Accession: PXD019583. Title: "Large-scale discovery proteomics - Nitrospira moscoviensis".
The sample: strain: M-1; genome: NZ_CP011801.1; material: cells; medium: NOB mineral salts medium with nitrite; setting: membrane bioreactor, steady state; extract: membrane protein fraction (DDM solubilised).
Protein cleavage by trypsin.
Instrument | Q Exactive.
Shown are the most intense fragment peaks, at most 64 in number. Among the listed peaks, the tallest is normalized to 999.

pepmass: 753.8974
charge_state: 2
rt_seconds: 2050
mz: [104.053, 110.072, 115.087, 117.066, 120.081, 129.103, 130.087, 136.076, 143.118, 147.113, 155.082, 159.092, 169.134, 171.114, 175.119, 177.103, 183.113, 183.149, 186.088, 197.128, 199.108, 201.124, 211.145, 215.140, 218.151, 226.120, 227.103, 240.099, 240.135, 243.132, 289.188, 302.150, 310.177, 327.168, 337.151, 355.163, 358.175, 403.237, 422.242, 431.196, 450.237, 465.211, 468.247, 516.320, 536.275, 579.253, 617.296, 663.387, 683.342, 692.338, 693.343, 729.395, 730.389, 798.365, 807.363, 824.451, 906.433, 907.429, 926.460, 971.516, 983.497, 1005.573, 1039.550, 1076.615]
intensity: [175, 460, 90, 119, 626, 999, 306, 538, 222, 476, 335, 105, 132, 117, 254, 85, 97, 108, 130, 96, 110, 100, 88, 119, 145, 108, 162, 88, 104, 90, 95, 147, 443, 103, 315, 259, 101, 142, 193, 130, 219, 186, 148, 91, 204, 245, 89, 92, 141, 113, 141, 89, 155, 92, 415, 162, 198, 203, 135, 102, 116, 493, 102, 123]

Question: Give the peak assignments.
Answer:
m/z 147.113: y(1)+ +K
m/z 310.177: y(2)+ +Y
m/z 536.275: y(4)+ +PE
m/z 683.342: y(5)+ +F
m/z 798.365: y(6)+ +D
m/z 926.460: y(7)+ +K
m/z 1039.550: y(8)+ +L
m/z 355.163: b(4)+
m/z 468.247: b(5)+ +I
m/z 824.451: b(8)+ +LKD
m/z 971.516: b(9)+ +F
m/z 129.103: y(1)-H2O+
m/z 130.087: y(1)-NH3+
m/z 337.151: b(4)-H2O+
m/z 450.237: b(5)-H2O+
m/z 183.113: a(2)+
m/z 240.135: a(3)+
m/z 327.168: a(4)+
m/z 120.081: imm(F)
m/z 136.076: imm(Y)

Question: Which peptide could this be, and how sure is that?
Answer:
- [Gln->pyro-Glu]-QVGSILKDFPEYK [0.99]

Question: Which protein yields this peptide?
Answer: Putative Outer membrane protein, OmpA/MotB family (NITMOv2_0198, A0A0K2G6R5), residues 325 to 337.

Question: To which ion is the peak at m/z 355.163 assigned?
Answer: m/z: 355.163 | Ion: b(4)+ | Description: the first 4 residues (QVGS), charge 1+

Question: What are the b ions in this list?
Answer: b4, b5, b8 and b9.